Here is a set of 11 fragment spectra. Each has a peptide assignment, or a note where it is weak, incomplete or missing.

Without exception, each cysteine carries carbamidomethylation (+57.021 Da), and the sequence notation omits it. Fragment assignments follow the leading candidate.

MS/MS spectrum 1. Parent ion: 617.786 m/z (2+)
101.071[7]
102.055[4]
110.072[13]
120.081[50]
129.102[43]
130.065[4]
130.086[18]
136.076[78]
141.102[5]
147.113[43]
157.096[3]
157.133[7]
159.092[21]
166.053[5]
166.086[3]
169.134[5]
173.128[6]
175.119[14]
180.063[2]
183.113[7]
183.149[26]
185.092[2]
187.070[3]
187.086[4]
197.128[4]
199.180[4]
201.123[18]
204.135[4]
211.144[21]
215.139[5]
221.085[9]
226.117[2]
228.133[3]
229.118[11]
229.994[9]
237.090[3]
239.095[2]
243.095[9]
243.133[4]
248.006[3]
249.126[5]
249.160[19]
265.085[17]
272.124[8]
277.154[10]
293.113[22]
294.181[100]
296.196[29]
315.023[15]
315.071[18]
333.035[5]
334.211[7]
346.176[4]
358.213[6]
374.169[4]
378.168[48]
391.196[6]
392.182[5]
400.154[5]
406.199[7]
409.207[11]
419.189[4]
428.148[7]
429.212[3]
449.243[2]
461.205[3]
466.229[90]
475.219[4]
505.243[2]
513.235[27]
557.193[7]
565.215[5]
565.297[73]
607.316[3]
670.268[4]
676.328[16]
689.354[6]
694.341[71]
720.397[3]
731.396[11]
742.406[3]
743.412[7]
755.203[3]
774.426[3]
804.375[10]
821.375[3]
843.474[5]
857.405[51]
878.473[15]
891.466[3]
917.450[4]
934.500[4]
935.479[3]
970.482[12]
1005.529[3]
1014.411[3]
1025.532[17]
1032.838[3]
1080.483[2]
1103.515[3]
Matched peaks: none
Possible peptides: unassigned

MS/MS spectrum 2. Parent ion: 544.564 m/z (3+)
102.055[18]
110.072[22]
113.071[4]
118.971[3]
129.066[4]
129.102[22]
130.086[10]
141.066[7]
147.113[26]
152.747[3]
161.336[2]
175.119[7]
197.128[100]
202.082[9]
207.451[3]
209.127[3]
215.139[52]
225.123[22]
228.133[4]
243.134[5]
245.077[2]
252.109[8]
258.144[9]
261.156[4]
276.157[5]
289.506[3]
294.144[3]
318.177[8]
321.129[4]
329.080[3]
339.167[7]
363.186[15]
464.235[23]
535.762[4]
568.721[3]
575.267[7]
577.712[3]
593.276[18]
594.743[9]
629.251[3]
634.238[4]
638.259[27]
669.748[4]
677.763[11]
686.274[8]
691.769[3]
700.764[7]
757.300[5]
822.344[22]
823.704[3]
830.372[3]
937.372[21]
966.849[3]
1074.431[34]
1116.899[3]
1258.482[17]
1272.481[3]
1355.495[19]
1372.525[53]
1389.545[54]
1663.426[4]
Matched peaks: 1389.545 is y_13; 1372.525 is y_13-NH3; 215.139 is a_2; 1074.431 is y_10; 638.259 is y_12++; 147.113 is y_1; 464.235 is y_4; 110.072 is H immonium; 129.102 is y_1-H2O; 225.123 is b_2-H2O; 822.344 is y_8; 937.372 is y_9; 102.055 is a_1; 593.276 is y_5; 1258.482 is y_12-NH3; 363.186 is y_3; 130.086 is y_1-NH3; 594.743 is y_11++; 258.144 is y_2-H2O; 202.082 is internal NS; 252.109 is internal NH; 686.274 is y_13-H2O++; 575.267 is y_5-H2O; 339.167 is b_3-H2O; 276.157 is y_2; 243.134 is b_2; 228.133 is internal LN; 629.251 is y_12-H2O++; 245.077 is internal DE
Possible peptides:
1. ELNSNHDGGDETSEK [0.99]

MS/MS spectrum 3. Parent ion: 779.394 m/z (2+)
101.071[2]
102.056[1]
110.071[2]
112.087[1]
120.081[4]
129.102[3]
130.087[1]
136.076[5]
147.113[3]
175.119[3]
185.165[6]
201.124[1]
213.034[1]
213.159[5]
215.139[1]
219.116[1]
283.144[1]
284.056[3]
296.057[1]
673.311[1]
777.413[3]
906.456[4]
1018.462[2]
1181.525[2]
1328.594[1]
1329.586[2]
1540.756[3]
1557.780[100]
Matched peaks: 1557.780 is p; 185.165 is a_2; 136.076 is Y immonium; 213.159 is b_2; 120.081 is F immonium; 906.456 is y_7; 777.413 is y_6; 175.119 is y_1; 1018.462 is y_8-NH3; 1181.525 is y_9-NH3; 101.071 is Q immonium; 1328.594 is y_10-NH3; 673.311 is y_10++; 112.087 is R-NH3 immonium; 102.056 is E immonium
Possible peptides:
1. VIFYEERNFQGR [0.90]

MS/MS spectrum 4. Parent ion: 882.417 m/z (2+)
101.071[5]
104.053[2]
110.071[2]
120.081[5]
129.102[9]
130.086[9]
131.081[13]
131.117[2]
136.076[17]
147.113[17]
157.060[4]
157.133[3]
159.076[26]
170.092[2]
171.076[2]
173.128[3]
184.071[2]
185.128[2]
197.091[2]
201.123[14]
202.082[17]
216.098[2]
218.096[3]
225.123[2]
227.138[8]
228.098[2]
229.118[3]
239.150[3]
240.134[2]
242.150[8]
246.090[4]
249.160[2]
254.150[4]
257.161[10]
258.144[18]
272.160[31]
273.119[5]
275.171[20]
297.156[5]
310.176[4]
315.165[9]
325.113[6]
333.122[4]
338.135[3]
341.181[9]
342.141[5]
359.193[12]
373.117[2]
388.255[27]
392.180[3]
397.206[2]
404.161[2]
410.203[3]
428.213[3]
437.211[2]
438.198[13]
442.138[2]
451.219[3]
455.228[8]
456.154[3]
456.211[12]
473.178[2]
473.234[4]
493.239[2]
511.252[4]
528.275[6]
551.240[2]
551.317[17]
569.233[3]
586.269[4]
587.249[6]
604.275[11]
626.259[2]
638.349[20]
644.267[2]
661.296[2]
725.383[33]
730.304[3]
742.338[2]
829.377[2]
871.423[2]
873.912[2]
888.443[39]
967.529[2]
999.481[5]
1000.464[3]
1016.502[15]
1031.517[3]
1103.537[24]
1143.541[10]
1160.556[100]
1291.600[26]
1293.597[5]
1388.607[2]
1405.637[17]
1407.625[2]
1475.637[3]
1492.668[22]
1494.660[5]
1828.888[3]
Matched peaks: 1160.556 is y_10; 888.443 is y_7; 725.383 is y_6; 272.160 is b_3; 388.255 is y_3; 159.076 is b_2; 1291.600 is y_11; 1103.537 is y_9; 1492.668 is y_13; 638.349 is y_5; 275.171 is y_2; 258.144 is y_2-NH3; 551.317 is y_4; 147.113 is y_1; 202.082 is internal SN; 1405.637 is y_12; 136.076 is Y immonium; 1016.502 is y_8; 201.123 is internal LS; 131.081 is a_2; 359.193 is b_4; 456.211 is b_5-NH3; 604.275 is b_6; 257.161 is y_2-H2O; 130.086 is y_1-NH3; 341.181 is b_4-H2O; 129.102 is y_1-H2O; 315.165 is internal LSN; 455.228 is b_5-H2O; 242.150 is internal LQ; 587.249 is b_6-NH3; 273.119 is internal GSQ; 101.071 is Q immonium; 297.156 is internal LSN-H2O; 999.481 is y_8-NH3; 246.090 is internal NM; 254.150 is b_3-H2O; 473.234 is b_5; 586.269 is b_6-H2O; 333.122 is internal SNM; 218.096 is internal NM-CO; 173.128 is internal LS-CO; 338.135 is internal YSS; 1475.637 is y_13-NH3; 157.133 is internal AL-CO; 451.219 is internal SSYL; 104.053 is M immonium; 216.098 is internal SQ; 644.267 is b_7-NH3; 185.128 is internal AL; 871.423 is y_7-NH3; 184.071 is internal SN-H2O; 661.296 is b_7; 404.161 is internal MGSQ; 1388.607 is y_12-NH3
Possible peptides:
1. SALSNMGSQYSSYLQK [0.99]

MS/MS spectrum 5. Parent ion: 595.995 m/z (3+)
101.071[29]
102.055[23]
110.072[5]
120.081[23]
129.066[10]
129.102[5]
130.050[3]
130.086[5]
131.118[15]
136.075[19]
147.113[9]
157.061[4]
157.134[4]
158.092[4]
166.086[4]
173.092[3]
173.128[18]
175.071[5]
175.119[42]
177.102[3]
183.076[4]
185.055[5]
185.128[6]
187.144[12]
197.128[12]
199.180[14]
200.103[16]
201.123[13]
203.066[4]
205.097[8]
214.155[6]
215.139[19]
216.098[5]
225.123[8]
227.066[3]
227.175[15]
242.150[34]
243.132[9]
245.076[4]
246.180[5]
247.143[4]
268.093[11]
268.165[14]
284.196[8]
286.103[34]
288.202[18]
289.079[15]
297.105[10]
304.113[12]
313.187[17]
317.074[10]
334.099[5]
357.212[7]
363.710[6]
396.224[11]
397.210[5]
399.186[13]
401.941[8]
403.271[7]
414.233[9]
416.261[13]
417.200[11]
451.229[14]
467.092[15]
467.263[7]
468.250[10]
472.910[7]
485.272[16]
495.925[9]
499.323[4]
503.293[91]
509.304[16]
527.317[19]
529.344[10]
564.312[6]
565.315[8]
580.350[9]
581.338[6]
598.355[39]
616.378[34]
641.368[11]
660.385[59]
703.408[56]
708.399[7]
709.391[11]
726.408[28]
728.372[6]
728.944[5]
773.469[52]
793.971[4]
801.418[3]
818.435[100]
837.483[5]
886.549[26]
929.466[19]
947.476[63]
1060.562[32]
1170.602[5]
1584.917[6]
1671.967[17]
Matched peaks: 818.435 is y_7; 503.293 is y_4; 947.476 is y_8; 703.408 is y_6; 175.119 is y_1; 598.355 is b_6; 242.150 is b_2; 616.378 is y_5; 1060.562 is y_9; 101.071 is Q immonium; 726.408 is b_7; 102.055 is E immonium; 215.139 is internal TL; 527.317 is b_5; 929.466 is y_8-H2O; 288.202 is y_2; 173.128 is internal SL-CO; 313.187 is b_3; 509.304 is b_5-H2O; 200.103 is internal QA; 416.261 is y_3; 201.123 is internal SL; 197.128 is internal TL-H2O; 187.144 is internal TL-CO; 396.224 is b_4-H2O; 709.391 is b_7-NH3; 414.233 is b_4; 243.132 is internal LE; 580.350 is b_6-H2O; 225.123 is b_2-NH3; 357.212 is internal ATLA; 708.399 is b_7-H2O; 185.128 is internal LA; 214.155 is a_2; 185.055 is internal DS-H2O; 397.210 is b_4-NH3; 1170.602 is b_11; 216.098 is internal SQ; 175.071 is internal DS-CO; 245.076 is internal ED; 157.134 is internal LA-CO; 499.323 is a_5; 158.092 is y_1-NH3; 203.066 is internal DS; 173.092 is internal AT; 227.066 is internal ED-H2O
Possible peptides:
1. LQATLAQLEDSLSQLR [0.99]

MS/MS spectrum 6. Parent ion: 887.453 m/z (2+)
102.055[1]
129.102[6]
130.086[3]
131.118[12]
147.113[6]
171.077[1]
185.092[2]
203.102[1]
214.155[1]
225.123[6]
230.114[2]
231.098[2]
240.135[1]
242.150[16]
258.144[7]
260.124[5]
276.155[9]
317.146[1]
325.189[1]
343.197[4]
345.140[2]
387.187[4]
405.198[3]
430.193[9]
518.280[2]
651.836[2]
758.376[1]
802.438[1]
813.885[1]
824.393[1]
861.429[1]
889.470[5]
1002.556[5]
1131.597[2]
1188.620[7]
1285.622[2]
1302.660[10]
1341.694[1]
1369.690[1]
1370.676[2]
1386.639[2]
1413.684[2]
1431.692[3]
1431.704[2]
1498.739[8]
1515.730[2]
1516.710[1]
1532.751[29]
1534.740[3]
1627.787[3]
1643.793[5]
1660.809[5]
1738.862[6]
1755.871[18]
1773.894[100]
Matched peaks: 1773.894 is p; 1532.751 is y_13; 242.150 is b_2; 1302.660 is y_11; 276.155 is y_2; 1498.739 is b_13; 258.144 is y_2-H2O; 1188.620 is y_10; 225.123 is b_2-NH3; 129.102 is y_1-H2O; 147.113 is y_1; 1643.793 is y_14-NH3; 1660.809 is y_14; 1002.556 is y_8; 889.470 is y_7; 387.187 is y_3-H2O; 343.197 is b_3; 130.086 is y_1-NH3; 1627.787 is b_14; 405.198 is y_3; 1131.597 is y_9; 1515.730 is y_13-NH3; 1431.704 is y_12; 231.098 is internal TE; 345.140 is internal TEN; 1413.684 is y_12-H2O; 651.836 is y_11++; 230.114 is internal QT; 518.280 is y_4; 102.055 is E immonium; 325.189 is b_3-H2O; 802.438 is y_6; 214.155 is a_2; 203.102 is internal TE-CO
Possible peptides:
1. LQTENGELSRQLEEK [0.99]

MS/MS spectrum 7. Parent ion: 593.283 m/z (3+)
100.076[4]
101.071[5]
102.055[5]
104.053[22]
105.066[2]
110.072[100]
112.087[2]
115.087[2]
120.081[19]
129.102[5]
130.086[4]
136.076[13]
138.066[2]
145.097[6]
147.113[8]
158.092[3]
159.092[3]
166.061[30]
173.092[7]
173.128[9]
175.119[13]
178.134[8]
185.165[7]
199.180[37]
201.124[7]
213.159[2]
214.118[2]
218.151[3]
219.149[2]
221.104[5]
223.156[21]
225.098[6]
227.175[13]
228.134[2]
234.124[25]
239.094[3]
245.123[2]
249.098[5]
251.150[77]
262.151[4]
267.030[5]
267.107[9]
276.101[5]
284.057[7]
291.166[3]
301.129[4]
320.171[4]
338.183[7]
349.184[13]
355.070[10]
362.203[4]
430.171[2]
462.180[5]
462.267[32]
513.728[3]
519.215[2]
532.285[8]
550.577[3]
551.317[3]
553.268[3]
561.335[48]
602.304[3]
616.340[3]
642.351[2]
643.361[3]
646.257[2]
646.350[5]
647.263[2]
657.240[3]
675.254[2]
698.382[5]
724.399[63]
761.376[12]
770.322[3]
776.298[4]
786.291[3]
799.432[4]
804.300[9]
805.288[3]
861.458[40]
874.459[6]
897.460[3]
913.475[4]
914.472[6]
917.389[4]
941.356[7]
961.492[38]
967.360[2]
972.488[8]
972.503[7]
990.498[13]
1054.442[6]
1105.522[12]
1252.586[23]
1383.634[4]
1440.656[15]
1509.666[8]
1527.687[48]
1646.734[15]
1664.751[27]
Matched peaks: 110.072 is H immonium; 251.150 is b_2; 724.399 is y_6; 561.335 is y_5; 1527.687 is y_13; 861.458 is y_7; 462.267 is y_4; 1664.751 is y_14; 1252.586 is y_10; 104.053 is M immonium; 223.156 is a_2; 120.081 is F immonium; 1440.656 is y_12; 1646.734 is y_14-H2O; 990.498 is y_8; 175.119 is y_1; 136.076 is Y immonium; 349.184 is y_3; 1105.522 is y_9; 267.107 is internal EH; 173.128 is internal LS-CO; 972.488 is y_8-H2O; 1509.666 is y_13-H2O; 185.165 is internal VL-CO; 201.124 is internal LS; 338.183 is b_3; 225.098 is internal HS; 1054.442 is b_9; 102.055 is E immonium; 276.101 is internal SGM; 249.098 is internal EH-H2O; 1383.634 is y_11; 262.151 is y_2; 320.171 is b_3-H2O; 917.389 is b_8; 301.129 is internal HY; 158.092 is y_1-NH3; 553.268 is y_9++; 770.322 is b_7-H2O; 430.171 is internal EHY; 213.159 is internal VL; 245.123 is y_2-NH3; 112.087 is R-NH3 immonium
Possible peptides:
1. LHSGMFDEHYVLSSR [0.99]

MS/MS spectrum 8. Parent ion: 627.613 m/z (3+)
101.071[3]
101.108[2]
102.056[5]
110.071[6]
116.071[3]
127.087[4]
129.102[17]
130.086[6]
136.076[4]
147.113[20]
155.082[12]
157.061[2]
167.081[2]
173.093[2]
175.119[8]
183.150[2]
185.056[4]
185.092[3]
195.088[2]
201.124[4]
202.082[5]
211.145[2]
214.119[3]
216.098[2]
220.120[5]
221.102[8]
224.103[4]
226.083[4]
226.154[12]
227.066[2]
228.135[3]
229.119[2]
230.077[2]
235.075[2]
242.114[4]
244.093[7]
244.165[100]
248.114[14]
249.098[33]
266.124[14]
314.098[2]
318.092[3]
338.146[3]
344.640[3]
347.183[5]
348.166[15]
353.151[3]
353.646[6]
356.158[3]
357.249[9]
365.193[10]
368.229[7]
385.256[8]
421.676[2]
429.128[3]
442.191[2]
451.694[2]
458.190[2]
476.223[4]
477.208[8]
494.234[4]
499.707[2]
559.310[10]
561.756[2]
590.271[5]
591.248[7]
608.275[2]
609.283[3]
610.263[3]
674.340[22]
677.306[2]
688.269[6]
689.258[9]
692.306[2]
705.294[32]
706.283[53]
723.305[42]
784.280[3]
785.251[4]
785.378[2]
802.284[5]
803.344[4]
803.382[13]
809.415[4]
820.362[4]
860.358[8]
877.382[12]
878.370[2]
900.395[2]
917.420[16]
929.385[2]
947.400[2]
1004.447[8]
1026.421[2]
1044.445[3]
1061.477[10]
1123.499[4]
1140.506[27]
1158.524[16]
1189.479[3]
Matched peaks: 244.165 is y_2; 706.283 is b_6-NH3; 723.305 is b_6; 249.098 is b_2-NH3; 705.294 is b_13++; 1140.506 is y_11-H2O; 674.340 is y_6; 147.113 is y_1; 129.102 is y_1-H2O; 1158.524 is y_11; 917.420 is y_8; 348.166 is b_3-NH3; 266.124 is b_2; 248.114 is b_2-H2O; 803.382 is y_7; 226.154 is y_2-H2O; 155.082 is internal PG; 877.382 is b_8; 365.193 is b_3; 559.310 is y_5; 1061.477 is y_10; 357.249 is y_3; 1004.447 is y_9; 860.358 is b_8-NH3; 477.208 is b_4-NH3; 244.093 is internal EN; 591.248 is b_5-NH3; 110.071 is H immonium; 130.086 is y_1-NH3; 353.646 is b_6-NH3++; 202.082 is internal SN; 102.056 is E immonium; 590.271 is b_5-H2O; 347.183 is b_3-H2O; 242.114 is internal PGS; 494.234 is b_4; 820.362 is b_7; 476.223 is b_4-H2O; 224.103 is internal PGS-H2O; 201.124 is internal VE-CO; 127.087 is internal PG-CO; 803.344 is b_7-NH3; 226.083 is internal EN-H2O; 1044.445 is y_10-NH3; 353.151 is b_6-H2O++; 1189.479 is b_11-H2O; 356.158 is internal PGSN; 318.092 is internal DSD; 101.071 is a_1; 900.395 is y_8-NH3; 230.077 is internal ND; 216.098 is internal EN-CO; 229.119 is internal VE; 183.150 is internal IP-CO; 608.275 is b_5; 785.378 is y_7-H2O; 947.400 is b_9-NH3; 211.145 is internal IP; 458.190 is internal VEND; 101.108 is K immonium
Possible peptides:
1. QHVENDPGSNEDSDIPK [0.99]

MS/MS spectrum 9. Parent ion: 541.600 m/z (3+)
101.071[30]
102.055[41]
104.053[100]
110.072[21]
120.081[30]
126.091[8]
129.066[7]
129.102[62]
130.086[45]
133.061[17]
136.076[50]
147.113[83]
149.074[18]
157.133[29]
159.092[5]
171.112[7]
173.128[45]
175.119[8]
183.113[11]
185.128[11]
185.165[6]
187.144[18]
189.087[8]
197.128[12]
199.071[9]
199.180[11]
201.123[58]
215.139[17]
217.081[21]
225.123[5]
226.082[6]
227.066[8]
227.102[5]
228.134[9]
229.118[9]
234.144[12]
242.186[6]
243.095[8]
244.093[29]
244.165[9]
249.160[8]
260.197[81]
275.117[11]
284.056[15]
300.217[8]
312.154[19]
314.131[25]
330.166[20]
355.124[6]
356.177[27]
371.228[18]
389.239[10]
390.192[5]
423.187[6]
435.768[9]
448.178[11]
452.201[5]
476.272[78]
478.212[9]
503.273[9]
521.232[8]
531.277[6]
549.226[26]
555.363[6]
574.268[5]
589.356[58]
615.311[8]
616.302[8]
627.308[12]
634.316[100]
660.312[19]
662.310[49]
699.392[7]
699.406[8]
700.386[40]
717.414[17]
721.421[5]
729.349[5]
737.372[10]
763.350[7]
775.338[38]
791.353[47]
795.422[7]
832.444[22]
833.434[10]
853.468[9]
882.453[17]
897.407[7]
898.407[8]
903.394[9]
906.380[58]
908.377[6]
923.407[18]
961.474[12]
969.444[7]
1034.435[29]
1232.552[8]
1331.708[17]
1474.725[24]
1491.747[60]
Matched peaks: 634.316 is a_5; 104.053 is M immonium; 147.113 is y_1; 260.197 is y_2; 476.272 is y_4; 129.102 is y_1-H2O; 1491.747 is y_12; 589.356 is y_5; 906.380 is b_7; 201.123 is internal LS; 662.310 is b_5; 791.353 is b_6; 173.128 is internal LS-CO; 130.086 is y_1-NH3; 102.055 is E immonium; 700.386 is y_6-NH3; 101.071 is Q immonium; 244.093 is internal DQ; 1034.435 is b_8; 549.226 is b_4; 1474.725 is y_12-NH3; 832.444 is y_7; 217.081 is internal SE; 330.166 is internal LSE; 312.154 is internal LSE-H2O; 371.228 is y_3-H2O; 187.144 is internal TL-CO; 1331.708 is y_11; 215.139 is internal TL; 717.414 is y_6; 197.128 is internal TL-H2O; 275.117 is b_4++; 448.178 is b_3; 183.113 is internal LS-H2O; 737.372 is y_12-H2O++; 389.239 is y_3; 199.071 is internal SE-H2O; 521.232 is a_4; 189.087 is internal SE-CO; 699.406 is y_6-H2O; 242.186 is y_2-H2O; 574.268 is b_9++
Possible peptides:
1. MCRTLEDQLSEIK [0.99]

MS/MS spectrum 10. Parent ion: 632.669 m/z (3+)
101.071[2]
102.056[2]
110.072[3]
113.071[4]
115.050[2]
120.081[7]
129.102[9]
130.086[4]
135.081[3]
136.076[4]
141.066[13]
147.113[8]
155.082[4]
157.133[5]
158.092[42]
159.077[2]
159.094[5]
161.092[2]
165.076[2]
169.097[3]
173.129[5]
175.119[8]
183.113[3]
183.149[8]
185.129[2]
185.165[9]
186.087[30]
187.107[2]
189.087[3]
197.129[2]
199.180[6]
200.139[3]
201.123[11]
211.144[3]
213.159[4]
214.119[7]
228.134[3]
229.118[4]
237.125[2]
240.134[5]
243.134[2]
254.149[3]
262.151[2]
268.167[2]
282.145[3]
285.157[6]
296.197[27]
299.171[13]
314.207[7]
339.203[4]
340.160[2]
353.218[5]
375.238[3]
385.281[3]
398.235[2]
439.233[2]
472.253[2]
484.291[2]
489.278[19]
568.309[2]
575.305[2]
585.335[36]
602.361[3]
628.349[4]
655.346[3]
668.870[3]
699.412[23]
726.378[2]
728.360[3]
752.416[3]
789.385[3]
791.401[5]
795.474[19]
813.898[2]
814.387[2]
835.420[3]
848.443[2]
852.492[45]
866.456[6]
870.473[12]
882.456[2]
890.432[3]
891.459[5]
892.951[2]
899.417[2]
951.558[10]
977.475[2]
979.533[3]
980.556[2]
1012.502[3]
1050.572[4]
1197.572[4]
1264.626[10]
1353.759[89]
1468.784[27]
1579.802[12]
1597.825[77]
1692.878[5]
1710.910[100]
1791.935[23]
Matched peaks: 1710.910 is y_15; 1353.759 is y_12; 1597.825 is y_14; 158.092 is a_2; 585.335 is y_5-NH3; 186.087 is b_2; 1468.784 is y_13; 699.412 is y_6; 489.278 is y_4; 299.171 is b_3; 1579.802 is y_14-H2O; 870.473 is y_8; 201.123 is internal LS; 183.149 is internal PI-CO; 175.119 is y_1; 159.094 is a_2 isotope; 157.133 is internal AL-CO; 173.129 is internal LS-CO; 1197.572 is b_11; 229.118 is internal LD; 602.361 is y_5; 211.144 is internal PI; 228.134 is internal IN; 200.139 is internal IN-CO; 183.113 is internal LS-H2O; 375.238 is y_3; 282.145 is b_3-NH3; 668.870 is y_12-NH3++; 262.151 is y_2; 484.291 is internal DVRL; 472.253 is y_4-NH3; 185.129 is internal AL; 726.378 is y_13-NH3++; 102.056 is E immonium; 243.134 is internal LE
Possible peptides:
1. NALEDVRLDGNPINLSR [0.99]

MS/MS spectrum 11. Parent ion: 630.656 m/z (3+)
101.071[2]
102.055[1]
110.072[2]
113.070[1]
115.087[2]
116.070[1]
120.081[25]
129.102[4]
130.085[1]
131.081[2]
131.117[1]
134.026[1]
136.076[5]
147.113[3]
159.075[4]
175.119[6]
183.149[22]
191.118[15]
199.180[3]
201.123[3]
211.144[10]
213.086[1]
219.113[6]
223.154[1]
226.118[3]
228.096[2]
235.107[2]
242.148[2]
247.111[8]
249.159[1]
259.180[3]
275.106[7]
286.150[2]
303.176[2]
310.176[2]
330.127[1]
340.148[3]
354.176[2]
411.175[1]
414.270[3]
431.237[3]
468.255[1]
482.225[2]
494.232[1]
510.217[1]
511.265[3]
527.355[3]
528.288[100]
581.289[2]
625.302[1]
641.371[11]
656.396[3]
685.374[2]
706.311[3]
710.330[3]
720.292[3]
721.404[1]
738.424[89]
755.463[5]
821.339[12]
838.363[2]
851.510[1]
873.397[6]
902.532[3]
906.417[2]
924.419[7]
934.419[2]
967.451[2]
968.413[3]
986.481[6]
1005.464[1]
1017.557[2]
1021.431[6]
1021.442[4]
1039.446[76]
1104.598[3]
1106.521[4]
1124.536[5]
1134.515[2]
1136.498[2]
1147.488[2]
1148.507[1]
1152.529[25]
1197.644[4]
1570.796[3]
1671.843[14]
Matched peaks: 528.288 is y_4; 738.424 is y_6; 1039.446 is b_9; 120.081 is F immonium; 1152.529 is b_10; 183.149 is internal LP-CO; 191.118 is a_2; 1671.843 is y_14; 641.371 is y_5; 211.144 is internal LP; 924.419 is b_8; 175.119 is y_1; 219.113 is b_2; 1124.536 is a_10; 1021.442 is b_9-H2O; 159.075 is internal TG; 226.118 is internal PQ; 511.265 is y_4-NH3; 431.237 is y_3; 1570.796 is y_13; 354.176 is internal PQQ; 131.081 is internal TG-CO; 286.150 is y_2-NH3; 101.071 is Q immonium; 303.176 is y_2; 906.417 is b_8-H2O; 1134.515 is b_10-H2O; 721.404 is y_6-NH3; 625.302 is b_11++; 102.055 is E immonium; 851.510 is y_7
Possible peptides:
1. AFTGREFDDLPLPQQR [0.99]

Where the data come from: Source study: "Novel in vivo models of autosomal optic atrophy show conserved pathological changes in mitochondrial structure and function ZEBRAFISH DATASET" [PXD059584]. The specimen is from Danio rerio. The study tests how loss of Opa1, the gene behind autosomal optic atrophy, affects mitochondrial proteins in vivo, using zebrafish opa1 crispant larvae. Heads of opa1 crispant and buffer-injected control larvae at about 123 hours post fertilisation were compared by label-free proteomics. Digestion enzyme: trypsin. Data acquired on Q Exactive. Charge deconvolution was applied to those fragments whose charge was readable.